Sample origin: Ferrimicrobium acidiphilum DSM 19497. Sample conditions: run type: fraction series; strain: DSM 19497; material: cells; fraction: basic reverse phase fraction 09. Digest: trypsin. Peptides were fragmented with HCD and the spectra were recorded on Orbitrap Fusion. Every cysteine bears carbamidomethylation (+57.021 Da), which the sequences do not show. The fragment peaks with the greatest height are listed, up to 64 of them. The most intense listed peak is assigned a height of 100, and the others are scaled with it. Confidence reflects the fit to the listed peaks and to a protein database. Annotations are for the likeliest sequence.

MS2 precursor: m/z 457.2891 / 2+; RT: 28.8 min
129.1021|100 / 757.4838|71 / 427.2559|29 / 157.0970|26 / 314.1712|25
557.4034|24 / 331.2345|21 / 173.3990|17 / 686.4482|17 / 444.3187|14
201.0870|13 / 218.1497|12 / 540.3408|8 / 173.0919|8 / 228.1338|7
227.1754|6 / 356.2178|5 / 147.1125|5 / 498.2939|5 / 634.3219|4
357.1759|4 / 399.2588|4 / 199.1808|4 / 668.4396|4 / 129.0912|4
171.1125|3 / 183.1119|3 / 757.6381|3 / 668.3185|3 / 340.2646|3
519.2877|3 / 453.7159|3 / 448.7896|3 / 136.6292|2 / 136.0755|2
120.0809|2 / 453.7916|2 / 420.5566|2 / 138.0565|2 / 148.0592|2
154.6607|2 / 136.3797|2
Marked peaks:
a2+ 129.1021
y7+ 757.4838
int. AEII 427.2559
b2+ 157.0970
int. AEI 314.1712
y5+ 557.4034
y3+ 331.2345
y6+ 686.4482
y4+ 444.3187
int. AE 201.0870
y2+ 218.1497
int. AE-CO 173.0919
b3+ 228.1338
int. II 227.1754
int. EII 356.2178
y1+ 147.1125
b4+ 357.1759
int. II-CO 199.1808
y6-H2O+ 668.4396
int. VA 171.1125
Assignment: GVAEIIIAK
Est. probability: 99%
Modified residues: none
Mass error: -0.8 ppm
Matched intensity: 83%
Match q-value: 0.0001
From protein: Replicative DNA helicase (dnaB, A0A0D8FY36)
Position in protein: 553-561
Organism: Ferrimicrobium acidiphilum
Residues the ladder does not order: G1-V2